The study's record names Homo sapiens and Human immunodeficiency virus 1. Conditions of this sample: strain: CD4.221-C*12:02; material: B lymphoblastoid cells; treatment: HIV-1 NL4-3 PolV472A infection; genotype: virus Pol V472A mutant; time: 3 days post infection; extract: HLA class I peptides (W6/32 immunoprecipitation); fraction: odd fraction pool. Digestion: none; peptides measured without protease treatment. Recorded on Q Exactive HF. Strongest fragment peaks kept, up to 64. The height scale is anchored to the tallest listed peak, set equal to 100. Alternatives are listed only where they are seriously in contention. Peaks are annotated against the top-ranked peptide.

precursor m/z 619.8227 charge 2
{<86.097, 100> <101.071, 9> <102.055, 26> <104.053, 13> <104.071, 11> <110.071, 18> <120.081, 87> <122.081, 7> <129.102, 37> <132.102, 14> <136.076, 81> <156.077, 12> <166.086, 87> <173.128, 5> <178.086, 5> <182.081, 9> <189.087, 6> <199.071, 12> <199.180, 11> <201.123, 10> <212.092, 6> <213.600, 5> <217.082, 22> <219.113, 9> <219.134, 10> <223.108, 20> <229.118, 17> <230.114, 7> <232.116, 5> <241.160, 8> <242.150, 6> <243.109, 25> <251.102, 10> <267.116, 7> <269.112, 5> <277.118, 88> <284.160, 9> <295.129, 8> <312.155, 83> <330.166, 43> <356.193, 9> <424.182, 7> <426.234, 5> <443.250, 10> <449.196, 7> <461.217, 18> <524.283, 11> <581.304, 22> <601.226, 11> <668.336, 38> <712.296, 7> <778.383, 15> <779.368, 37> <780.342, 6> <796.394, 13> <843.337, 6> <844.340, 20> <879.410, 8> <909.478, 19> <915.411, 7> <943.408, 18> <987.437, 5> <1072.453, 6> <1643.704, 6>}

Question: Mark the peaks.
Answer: 86.097 [imm L/I] | 101.071 [imm Q] | 110.071 [imm H] | 156.077 [y1] | 189.087 [a2] | 199.071 [b2-H2O] | 217.082 [b2] | 243.109 [y2] | 312.155 [b3-H2O] | 330.166 [b3] | 356.193 [y3] | 443.250 [b4] | 524.283 [y5] | 581.304 [y6] | 668.336 [y7] | 778.383 [y8-H2O] | 779.368 [y8-NH3] | 796.394 [y8] | 909.478 [y9]

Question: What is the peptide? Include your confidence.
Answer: {"DTLIQSGPALSH": "99%"}

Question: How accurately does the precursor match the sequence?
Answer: +0.5 ppm, based on a calculated m/z of 619.8224.